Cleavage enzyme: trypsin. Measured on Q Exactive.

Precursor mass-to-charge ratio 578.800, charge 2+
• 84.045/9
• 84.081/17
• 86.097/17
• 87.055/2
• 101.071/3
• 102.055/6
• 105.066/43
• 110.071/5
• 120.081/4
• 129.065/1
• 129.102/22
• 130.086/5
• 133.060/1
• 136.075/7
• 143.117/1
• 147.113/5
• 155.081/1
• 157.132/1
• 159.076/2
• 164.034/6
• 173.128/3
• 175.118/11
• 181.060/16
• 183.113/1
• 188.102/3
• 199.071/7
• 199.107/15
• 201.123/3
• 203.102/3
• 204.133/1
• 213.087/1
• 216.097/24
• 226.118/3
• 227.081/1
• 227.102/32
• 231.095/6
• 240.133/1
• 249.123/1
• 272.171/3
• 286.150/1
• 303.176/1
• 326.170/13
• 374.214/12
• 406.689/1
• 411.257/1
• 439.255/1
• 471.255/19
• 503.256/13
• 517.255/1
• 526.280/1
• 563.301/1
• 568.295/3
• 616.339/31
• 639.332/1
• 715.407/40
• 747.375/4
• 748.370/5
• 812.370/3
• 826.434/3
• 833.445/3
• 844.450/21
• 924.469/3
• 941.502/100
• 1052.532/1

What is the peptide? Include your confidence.
#1 SQPEVLEAQR: high

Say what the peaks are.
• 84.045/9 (imm. E-H2O)
• 84.081/17 (?)
• 86.097/17 (imm. L/I)
• 87.055/2 (?)
• 101.071/3 (imm. Q)
• 102.055/6 (imm. E)
• 105.066/43 (?)
• 110.071/5 (?)
• 120.081/4 (?)
• 129.065/1 (?)
• 129.102/22 (?)
• 130.086/5 (?)
• 133.060/1 (?)
• 136.075/7 (?)
• 143.117/1 (?)
• 147.113/5 (?)
• 155.081/1 (?)
• 157.132/1 (?)
• 159.076/2 (?)
• 164.034/6 (?)
• 173.128/3 (?)
• 175.118/11 (y1+)
• 181.060/16 (?)
• 183.113/1 (?)
• 188.102/3 (a2+)
• 199.071/7 (b2-NH3+)
• 199.107/15 (internal PE-CO)
• 201.123/3 (?)
• 203.102/3 (?)
• 204.133/1 (?)
• 213.087/1 (?)
• 216.097/24 (b2+)
• 226.118/3 (internal QP)
• 227.081/1 (?)
• 227.102/32 (internal PE)
• 231.095/6 (?)
• 240.133/1 (?)
• 249.123/1 (?)
• 272.171/3 (?)
• 286.150/1 (y2-NH3+)
• 303.176/1 (y2+)
• 326.170/13 (internal PEV)
• 374.214/12 (y3+)
• 406.689/1 (?)
• 411.257/1 (?)
• 439.255/1 (internal PEVL)
• 471.255/19 (y8++)
• 503.256/13 (y4+)
• 517.255/1 (?)
• 526.280/1 (y9-H2O++)
• 563.301/1 (?)
• 568.295/3 (internal PEVLE)
• 616.339/31 (y5+)
• 639.332/1 (internal PEVLEA)
• 715.407/40 (y6+)
• 747.375/4 (?)
• 748.370/5 (?)
• 812.370/3 (?)
• 826.434/3 (y7-H2O+)
• 833.445/3 (?)
• 844.450/21 (y7+)
• 924.469/3 (y8-NH3+)
• 941.502/100 (y8+)
• 1052.532/1 (y9-NH3+)

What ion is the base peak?
Peak m/z 941.502 -> y8+: the last 8 residues (PEVLEAQR), charge 1+.

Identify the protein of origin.
CANX (MEDL_52461, A0A8S3UBU6), residues 473 to 482.